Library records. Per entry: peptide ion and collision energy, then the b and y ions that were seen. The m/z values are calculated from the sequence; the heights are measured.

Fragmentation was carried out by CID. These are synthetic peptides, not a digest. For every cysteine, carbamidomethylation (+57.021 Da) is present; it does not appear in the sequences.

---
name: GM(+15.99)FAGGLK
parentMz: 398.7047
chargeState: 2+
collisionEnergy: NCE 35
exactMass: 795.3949
peaks:
- [147.113, 3, "y1"]
- [187.624, 20, "y4(2+)"]
- [205.064, 26, "b2"]
- [260.197, 1, "y2"]
- [317.218, 1, "y3"]
- [352.133, 10, "b3"]
- [370.194, 11, "y7(2+)"]
- [374.240, 12, "y4"]
- [423.170, 4, "b4"]
- [445.277, 22, "y5"]
- [592.345, 100, "y6"]
- [650.297, 5, "b7"]

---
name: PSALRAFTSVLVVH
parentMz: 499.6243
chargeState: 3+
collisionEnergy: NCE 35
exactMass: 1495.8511
peaks:
- [156.077, 20, "y1"]
- [185.092, 9, "b2"]
- [234.152, 2, "y4(2+)"]
- [255.145, 16, "y2"]
- [256.129, 4, "b3"]
- [263.161, 4, "b5(2+)"]
- [283.687, 2, "y5(2+)"]
- [298.679, 4, "b6(2+)"]
- [327.203, 2, "y6(2+)"]
- [354.214, 9, "y3"]
- [369.213, 6, "b4"]
- [372.214, 12, "b7(2+)"]
- [377.727, 5, "y7(2+)"]
- [422.737, 11, "b8(2+)"]
- [451.261, 4, "y8(2+)"]
- [466.253, 14, "b9(2+)"]
- [467.298, 35, "y4"]
- [515.788, 22, "b10(2+)"]
- [525.314, 5, "b5"]
- [564.830, 6, "y10(2+)"]
- [566.366, 11, "y5"]
- [572.330, 32, "b11(2+)"]
- [596.352, 5, "b6"]
- [621.864, 33, "b12(2+)"]
- [653.398, 14, "y6"]
- [656.890, 100, "y12(2+)"]
- [671.398, 9, "b13(2+)"]
- [700.406, 79, "y13(2+)"]
- [743.420, 8, "b7"]
- [754.446, 11, "y7"]
- [844.468, 7, "b8"]
- [901.514, 1, "y8"]
- [931.500, 5, "b9"]
- [1030.568, 6, "b10"]
- [1143.652, 5, "b11"]
- [1242.720, 2, "b12"]

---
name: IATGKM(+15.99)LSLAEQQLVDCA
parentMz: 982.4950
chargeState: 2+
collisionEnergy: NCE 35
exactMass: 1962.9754
peaks:
- [365.113, 18, "y3"]
- [464.181, 13, "y4"]
- [471.293, 5, "b5"]
- [566.308, 3, "b11(2+)"]
- [577.265, 21, "y5"]
- [618.328, 12, "b6"]
- [694.366, 14, "b13(2+)"]
- [705.324, 28, "y6"]
- [731.412, 42, "b7"]
- [750.908, 28, "b14(2+)"]
- [800.442, 38, "b15(2+)"]
- [811.400, 4, "y14(2+)"]
- [818.444, 39, "b8"]
- [833.382, 38, "y7"]
- [839.911, 14, "y15(2+)"]
- [857.956, 24, "b16(2+)"]
- [890.434, 31, "y16(2+)"]
- [925.953, 5, "y17(2+)"]
- [931.528, 100, "b9"]
- [937.971, 26, "b17(2+)"]
- [962.425, 29, "y8"]
- [1002.565, 55, "b10"]
- [1033.462, 54, "y9"]
- [1131.608, 54, "b11"]
- [1146.546, 30, "y10"]
- [1233.578, 33, "y11"]
- [1259.666, 41, "b12"]
- [1346.662, 7, "y12"]
- [1387.725, 38, "b13"]
- [1493.697, 6, "y13"]
- [1500.809, 46, "b14"]
- [1599.877, 56, "b15"]
- [1621.792, 1, "y14"]
- [1678.814, 2, "y15"]
- [1714.904, 15, "b16"]

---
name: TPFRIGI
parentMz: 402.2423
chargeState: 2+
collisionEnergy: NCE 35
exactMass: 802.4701
peaks:
- [132.102, 1, "y1"]
- [189.123, 3, "y2"]
- [199.108, 10, "b2"]
- [302.207, 3, "y3"]
- [303.192, 5, "y5(2+)"]
- [336.695, 5, "b6(2+)"]
- [346.176, 6, "b3"]
- [351.719, 100, "y6(2+)"]
- [458.309, 7, "y4"]
- [502.277, 5, "b4"]
- [605.377, 38, "y5"]
- [615.361, 5, "b5"]
- [672.383, 4, "b6"]
- [702.430, 8, "y6"]